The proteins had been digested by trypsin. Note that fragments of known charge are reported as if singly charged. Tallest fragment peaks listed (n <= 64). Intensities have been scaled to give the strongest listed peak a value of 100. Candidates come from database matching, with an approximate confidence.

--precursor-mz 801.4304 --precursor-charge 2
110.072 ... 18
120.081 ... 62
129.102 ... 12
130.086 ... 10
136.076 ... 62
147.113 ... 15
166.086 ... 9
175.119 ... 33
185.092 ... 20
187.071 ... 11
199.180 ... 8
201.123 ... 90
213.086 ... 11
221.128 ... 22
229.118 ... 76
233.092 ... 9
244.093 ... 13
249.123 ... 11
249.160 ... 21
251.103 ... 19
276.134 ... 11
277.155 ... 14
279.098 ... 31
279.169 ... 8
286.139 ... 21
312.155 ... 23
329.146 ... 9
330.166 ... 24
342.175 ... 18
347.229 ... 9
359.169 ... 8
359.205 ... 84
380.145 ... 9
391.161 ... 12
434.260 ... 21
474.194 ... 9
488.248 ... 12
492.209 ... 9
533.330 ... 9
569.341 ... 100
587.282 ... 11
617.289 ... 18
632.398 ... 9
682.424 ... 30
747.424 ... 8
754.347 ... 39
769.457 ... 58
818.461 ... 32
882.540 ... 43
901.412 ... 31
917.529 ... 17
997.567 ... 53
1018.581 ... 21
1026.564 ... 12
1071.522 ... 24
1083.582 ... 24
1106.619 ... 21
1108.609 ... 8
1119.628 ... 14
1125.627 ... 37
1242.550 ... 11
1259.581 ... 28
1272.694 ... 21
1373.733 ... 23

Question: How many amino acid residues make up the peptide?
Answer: It has 14 residues.

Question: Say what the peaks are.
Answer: 120.081 imm. F; 175.119 y1; 185.092 internal PS; 201.123 a2; 221.128 internal TF-28; 229.118 b2; 244.093 internal QD; 249.123 internal TF; 276.134 internal FQ; 312.155 b3-18; 330.166 b3; 342.175 y3-17; 359.205 y3; 391.161 internal FQD; 492.209 internal TFQD; 569.341 y5; 587.282 b5-18; 682.424 y6; 769.457 y7; 882.540 y8; 997.567 y9; 1108.609 y10-17; 1125.627 y10; 1272.694 y11; 1373.733 y12

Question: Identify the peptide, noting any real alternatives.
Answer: VETFQDLSLPIPSR (0.99)

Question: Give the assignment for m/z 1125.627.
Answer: The ion y10 gives the peak at m/z 1125.627; it corresponds to the last 10 residues (QDLSLPIPSR), charge 1+.

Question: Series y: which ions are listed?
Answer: y1, y3, y5, y6, y7, y8, y9, y10, y11 and y12.

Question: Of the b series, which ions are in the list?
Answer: b2 and b3.